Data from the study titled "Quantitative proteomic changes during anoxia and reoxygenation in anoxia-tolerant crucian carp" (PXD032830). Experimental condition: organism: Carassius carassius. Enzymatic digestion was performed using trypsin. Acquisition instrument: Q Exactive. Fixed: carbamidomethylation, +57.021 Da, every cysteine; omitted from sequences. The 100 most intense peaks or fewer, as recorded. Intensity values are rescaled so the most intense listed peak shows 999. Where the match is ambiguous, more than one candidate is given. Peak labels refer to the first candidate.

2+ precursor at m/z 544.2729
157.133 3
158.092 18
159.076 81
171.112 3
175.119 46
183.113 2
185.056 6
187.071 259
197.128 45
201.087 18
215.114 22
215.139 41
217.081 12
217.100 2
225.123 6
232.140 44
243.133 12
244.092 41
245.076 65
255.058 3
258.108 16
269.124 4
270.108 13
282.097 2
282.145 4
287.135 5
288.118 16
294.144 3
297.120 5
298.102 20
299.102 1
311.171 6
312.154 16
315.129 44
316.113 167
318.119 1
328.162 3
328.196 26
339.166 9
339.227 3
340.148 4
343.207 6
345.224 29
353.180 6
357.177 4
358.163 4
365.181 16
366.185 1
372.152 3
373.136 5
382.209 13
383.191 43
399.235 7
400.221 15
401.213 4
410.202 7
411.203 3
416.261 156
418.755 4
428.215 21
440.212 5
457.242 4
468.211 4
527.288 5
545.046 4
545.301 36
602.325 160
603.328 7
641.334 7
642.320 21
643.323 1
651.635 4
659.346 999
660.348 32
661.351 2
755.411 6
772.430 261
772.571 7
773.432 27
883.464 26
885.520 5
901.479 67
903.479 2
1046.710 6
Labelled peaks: y1 +R = 175.119; y5 = 602.325; y6 +G = 659.346; y7 +I = 772.430; b2 +EA = 201.087; b3 +D = 316.113; y1-NH3 = 158.092; y6-H2O = 641.334; y6-NH3 = 642.320; y7-NH3 = 755.411; b3-H2O = 298.102; b5-H2O = 468.211; a3 = 288.118; internal-AD-CO = 159.076; internal-IG = 171.112; internal-AD = 187.071; internal-QAD = 315.129; internal-ADIG = 357.177; internal-IQAD = 428.215; b3-H2O iso1 = 299.102; y5 iso1 = 603.328; y6-NH3 iso1 = 643.323; y6 iso1 = 660.348; y6 iso2 = 661.351; y7 iso1 = 773.432
Proposed sequence: EADIGIQADR
Confidence in the match: almost certain
Formula: C44H74N14O18; Theoretical neutral mass: 1086.5306 Da; Backbone bonds with an ion: 5 of 9; Order not fixed by the main ion series: E1-A2, I6-D9